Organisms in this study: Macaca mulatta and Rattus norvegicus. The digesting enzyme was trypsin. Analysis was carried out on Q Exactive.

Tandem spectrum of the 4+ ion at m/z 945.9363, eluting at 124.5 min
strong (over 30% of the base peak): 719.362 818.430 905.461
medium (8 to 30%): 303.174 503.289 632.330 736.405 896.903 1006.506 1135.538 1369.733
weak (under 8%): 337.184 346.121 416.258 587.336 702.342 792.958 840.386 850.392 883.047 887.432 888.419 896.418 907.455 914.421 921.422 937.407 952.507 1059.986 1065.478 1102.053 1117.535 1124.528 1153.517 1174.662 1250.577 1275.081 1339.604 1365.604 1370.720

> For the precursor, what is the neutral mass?
Multiplying (m/z − 1.00728) by 4 gives a neutral mass of 3779.716 Da.

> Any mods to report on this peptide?
Modified: yes (phosphorylation on S19).

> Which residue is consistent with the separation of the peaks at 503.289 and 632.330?
The observed gap, 129.041, agrees with the residue mass of glutamate (E), 129.043.

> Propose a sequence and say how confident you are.
1) KTQQLHPVLQKPSVFGDDS[Phospho]DDDDETSVSESLQR - 90%
2) KTQQLHPVLQKPS[Phospho]VFGDDSDDDDETSVSESLQR - 10%
Too few site-determining ions to place the modification firmly.

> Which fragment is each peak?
{"303.174": "y2", "346.121": "internal-DET", "416.258": "y3", "503.289": "y4", "587.336": "b10++", "632.330": "y5", "702.342": "y6-NH3", "719.362": "y6", "736.405": "b6", "792.958": "b14++", "818.430": "y7", "905.461": "y8", "952.507": "b17++", "1006.506": "y9", "1102.053": "b20-H3PO4++", "1117.535": "y10-H2O", "1250.577": "y11", "1365.604": "y12"}

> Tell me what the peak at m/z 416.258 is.
At m/z 416.258 the ion is y3, which denotes the last 3 residues (LQR), charge 1+.

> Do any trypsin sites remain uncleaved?
The count is 1, after K1.

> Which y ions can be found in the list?
y2, y3, y4, y5, y6, y7, y8, y9, y11 and y12.